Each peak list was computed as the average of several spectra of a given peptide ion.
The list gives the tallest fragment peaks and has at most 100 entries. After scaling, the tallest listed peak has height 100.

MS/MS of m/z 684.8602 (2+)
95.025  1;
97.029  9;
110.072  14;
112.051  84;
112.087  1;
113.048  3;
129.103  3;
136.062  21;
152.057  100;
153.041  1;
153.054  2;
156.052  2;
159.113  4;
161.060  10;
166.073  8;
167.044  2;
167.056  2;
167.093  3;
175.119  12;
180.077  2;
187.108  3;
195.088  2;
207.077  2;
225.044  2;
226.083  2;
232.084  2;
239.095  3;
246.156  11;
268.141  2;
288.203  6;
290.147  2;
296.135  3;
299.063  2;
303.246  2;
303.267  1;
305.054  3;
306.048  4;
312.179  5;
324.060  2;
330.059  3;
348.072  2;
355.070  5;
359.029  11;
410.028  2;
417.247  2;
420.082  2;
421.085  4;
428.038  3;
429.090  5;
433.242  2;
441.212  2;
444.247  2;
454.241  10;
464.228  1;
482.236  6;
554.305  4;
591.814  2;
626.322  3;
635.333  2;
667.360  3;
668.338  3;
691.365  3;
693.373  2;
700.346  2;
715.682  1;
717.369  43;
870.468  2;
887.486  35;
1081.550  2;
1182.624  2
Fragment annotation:
175.12 → y1 +R
288.20 → y2 +L
417.25 → y3 +E
554.31 → y4 +H
691.37 → y5 +H
887.49 → y7 +PV
444.25 → y7(2+)
1182.62 → y10 +TGH
591.81 → y10(2+)
187.11 → b2 +SV
482.24 → b5 +TGH
290.15 → b6(2+) +P
870.47 → y7-17
464.23 → b5-18
159.11 → a2
454.24 → a5
110.07 → immonium H
112.09 → immonium R-17
Top hit: SVTGHPVHHELR (almost certain, 99%)
Formula: C59H93N21O17
Calculated mass: 1367.7058 Da
Explained intensity: 22%
Protein match: Galactoside O-acetyltransferase (lacA, P07464)
Residues: 111-122
Organism: Escherichia coli
Order not shown by the fragments: S1-V2, T3-H5

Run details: Origin (species): Escherichia coli. Which fragmentation method? HCD.